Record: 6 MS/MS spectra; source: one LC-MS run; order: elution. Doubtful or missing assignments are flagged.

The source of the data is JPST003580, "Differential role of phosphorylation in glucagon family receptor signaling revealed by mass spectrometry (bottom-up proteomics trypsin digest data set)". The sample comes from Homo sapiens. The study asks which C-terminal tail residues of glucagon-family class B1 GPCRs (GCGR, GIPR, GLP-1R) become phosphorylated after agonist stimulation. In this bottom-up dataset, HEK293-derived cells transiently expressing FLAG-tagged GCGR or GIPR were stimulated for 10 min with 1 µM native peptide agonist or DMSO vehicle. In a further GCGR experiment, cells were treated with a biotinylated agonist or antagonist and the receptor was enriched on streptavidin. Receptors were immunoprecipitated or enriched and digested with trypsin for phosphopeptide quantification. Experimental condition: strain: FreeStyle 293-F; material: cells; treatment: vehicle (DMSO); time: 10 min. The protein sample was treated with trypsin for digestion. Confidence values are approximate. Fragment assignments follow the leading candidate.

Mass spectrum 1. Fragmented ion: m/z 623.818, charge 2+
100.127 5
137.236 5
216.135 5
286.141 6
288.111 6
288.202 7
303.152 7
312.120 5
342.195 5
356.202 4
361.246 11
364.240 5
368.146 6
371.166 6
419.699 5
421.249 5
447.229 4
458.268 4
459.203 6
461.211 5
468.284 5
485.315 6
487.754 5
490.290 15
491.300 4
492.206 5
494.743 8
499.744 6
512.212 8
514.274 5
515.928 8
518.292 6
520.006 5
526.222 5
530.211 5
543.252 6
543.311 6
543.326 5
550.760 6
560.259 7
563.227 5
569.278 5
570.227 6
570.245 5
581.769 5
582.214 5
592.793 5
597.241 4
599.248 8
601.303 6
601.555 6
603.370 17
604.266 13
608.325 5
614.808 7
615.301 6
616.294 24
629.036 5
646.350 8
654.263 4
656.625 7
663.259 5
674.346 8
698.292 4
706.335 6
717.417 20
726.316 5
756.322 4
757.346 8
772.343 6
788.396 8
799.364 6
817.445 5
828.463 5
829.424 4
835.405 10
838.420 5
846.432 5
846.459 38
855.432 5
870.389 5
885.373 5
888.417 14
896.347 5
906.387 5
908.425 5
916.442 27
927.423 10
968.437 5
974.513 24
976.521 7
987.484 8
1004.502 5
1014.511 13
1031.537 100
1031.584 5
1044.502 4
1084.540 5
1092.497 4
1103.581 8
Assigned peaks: none made
First choice: not identified

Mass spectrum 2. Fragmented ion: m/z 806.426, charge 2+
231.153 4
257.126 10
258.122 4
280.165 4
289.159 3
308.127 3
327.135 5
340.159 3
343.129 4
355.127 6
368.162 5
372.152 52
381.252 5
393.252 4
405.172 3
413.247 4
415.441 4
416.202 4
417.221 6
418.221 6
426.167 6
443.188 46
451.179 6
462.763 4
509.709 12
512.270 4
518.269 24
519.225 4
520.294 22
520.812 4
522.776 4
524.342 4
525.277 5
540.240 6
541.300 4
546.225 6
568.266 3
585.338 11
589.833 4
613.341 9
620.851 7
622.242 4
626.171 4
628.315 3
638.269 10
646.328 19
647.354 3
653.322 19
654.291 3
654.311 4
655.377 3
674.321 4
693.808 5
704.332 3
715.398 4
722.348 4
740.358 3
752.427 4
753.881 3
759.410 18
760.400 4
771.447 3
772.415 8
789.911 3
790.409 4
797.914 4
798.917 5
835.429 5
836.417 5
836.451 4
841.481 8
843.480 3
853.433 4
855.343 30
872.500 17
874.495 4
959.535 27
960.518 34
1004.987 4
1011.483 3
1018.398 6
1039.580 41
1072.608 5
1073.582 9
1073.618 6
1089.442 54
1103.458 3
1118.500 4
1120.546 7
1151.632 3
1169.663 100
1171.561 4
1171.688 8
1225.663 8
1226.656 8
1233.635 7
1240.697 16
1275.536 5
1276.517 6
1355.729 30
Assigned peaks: 289.159 y3; 417.221 y4; 518.269 y5; 646.328 y6; 759.410 y7; 872.500 y8; 959.535 y9; 1072.608 y10; 1169.663 y11; 585.338 y11^2+; 1240.697 y12; 620.851 y12^2+; 1355.729 y13; 257.126 b2; 372.152 b3; 443.188 b4; 540.240 b5; 653.322 b6; 740.358 b7; 853.433 b8; 628.315 y6-H2O; 1151.632 y11-H2O; 355.127 b3-NH3; 426.167 b4-NH3; 722.348 b7-H2O; 835.429 b8-H2O; 836.417 b8-NH3; 797.914 p-NH3^2+; 524.342 int. PLSLL; 1073.618 y10 M+1
First choice: (cam)-AQDAPLSLLQTQGGR
Match confidence: 0.75

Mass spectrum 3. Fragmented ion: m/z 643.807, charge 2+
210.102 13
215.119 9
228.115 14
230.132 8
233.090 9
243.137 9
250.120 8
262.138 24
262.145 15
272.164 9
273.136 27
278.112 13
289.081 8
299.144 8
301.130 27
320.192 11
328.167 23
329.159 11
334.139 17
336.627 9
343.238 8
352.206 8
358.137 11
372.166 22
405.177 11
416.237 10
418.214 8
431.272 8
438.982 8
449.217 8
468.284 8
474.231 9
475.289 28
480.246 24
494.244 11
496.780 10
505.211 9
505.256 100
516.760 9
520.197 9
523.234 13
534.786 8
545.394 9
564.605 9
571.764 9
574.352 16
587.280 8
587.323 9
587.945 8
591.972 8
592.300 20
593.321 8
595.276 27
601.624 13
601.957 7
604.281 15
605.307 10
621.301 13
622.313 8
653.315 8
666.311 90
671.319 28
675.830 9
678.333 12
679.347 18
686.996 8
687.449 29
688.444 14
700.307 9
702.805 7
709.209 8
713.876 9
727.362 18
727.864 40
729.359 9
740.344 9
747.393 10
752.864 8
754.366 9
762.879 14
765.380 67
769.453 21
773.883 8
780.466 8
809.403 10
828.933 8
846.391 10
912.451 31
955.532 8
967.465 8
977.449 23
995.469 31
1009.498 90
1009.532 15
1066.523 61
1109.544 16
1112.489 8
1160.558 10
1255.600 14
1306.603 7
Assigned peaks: 262.138 y2; 480.246 y4; 595.276 y5; 666.311 y6; 765.380 y7; 912.451 y8; 1009.498 y9; 505.256 y9^2+; 1066.523 y10; 278.112 b2; 621.301 b5; 250.120 a2; 334.139 int. ADF; 405.177 int. ADFA
First choice: (cam)-YGPFVADFADK
Match confidence: 0.80

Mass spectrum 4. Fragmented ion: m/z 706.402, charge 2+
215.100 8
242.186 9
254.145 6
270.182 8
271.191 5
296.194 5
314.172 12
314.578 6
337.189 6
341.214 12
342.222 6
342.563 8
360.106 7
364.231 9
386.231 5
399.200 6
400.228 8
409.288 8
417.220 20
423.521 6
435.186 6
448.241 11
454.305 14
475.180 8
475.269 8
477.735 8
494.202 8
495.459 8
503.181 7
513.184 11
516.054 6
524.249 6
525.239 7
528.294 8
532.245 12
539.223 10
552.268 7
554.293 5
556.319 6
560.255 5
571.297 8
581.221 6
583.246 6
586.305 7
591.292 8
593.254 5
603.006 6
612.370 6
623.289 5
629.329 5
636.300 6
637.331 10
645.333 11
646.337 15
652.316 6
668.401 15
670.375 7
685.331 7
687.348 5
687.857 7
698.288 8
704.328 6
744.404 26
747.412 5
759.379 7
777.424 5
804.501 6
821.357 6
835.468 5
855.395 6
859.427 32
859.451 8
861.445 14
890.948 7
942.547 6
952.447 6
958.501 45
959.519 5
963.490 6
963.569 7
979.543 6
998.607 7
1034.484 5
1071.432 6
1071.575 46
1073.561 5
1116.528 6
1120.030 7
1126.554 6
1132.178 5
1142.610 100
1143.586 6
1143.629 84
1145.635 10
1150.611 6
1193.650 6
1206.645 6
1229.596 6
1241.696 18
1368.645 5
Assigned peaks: 417.220 y3; 532.245 y4; 645.333 y5; 744.404 y6; 859.427 y7; 958.501 y8; 1071.575 y9; 1142.610 y10; 1241.696 y11; 270.182 b2; 341.214 b3; 454.305 b4; 668.401 b6; 242.186 a2; 314.172 int. VDV
First choice: (cam)-LVAIVDVIDQNR
Match confidence: 0.85

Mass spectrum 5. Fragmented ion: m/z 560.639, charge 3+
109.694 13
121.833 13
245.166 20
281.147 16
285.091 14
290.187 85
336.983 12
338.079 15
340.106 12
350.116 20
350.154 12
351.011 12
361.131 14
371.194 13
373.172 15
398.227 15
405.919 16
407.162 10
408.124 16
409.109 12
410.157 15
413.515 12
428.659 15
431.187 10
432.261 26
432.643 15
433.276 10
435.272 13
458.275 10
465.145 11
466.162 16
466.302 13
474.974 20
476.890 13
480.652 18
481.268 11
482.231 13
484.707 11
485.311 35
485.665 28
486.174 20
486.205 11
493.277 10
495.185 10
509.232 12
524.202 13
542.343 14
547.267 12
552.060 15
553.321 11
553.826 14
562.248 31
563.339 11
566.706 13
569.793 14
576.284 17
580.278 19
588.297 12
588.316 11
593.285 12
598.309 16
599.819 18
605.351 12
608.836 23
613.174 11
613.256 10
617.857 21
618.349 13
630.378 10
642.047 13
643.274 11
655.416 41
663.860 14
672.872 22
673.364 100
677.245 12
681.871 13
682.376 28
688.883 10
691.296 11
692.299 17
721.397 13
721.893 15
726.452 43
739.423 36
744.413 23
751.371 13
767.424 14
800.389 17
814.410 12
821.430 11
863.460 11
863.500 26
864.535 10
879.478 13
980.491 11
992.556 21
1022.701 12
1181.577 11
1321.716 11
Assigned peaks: 485.311 y5; 655.416 y7; 726.452 y8; 863.500 y9; 432.261 y9^2+; 992.556 y10; 553.321 y11^2+; 681.871 y13^2+; 569.793 b9^2+; 598.309 b10^2+; 608.836 y12-H2O^2+; 672.872 y13-H2O^2+; 673.364 y13-NH3^2+; 800.389 b6-NH3; 290.187 a2; 371.194 int. IQE; 509.232 int. EIEH; 553.826 y11^2+ M+1
First choice: (cam)-FIQEIEHALGLGPAK
Match confidence: 0.60

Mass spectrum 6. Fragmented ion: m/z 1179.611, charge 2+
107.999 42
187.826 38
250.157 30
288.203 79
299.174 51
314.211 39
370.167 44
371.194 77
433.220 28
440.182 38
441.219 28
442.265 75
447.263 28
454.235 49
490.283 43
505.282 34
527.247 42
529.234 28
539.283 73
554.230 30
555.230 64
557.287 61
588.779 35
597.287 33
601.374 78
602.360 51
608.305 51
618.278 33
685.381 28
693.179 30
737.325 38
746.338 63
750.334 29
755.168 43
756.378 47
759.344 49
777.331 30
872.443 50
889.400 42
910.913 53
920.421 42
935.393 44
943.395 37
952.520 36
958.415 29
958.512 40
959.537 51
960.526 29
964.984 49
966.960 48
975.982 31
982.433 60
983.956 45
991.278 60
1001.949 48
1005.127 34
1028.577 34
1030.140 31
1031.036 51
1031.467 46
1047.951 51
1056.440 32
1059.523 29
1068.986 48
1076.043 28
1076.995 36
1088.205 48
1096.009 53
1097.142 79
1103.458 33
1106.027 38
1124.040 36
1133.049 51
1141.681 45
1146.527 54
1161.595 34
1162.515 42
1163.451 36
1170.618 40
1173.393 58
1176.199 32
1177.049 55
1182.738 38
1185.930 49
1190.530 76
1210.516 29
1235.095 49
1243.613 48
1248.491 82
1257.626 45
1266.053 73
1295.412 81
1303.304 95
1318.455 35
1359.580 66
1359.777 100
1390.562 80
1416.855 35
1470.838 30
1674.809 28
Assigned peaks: none made
First choice: unknown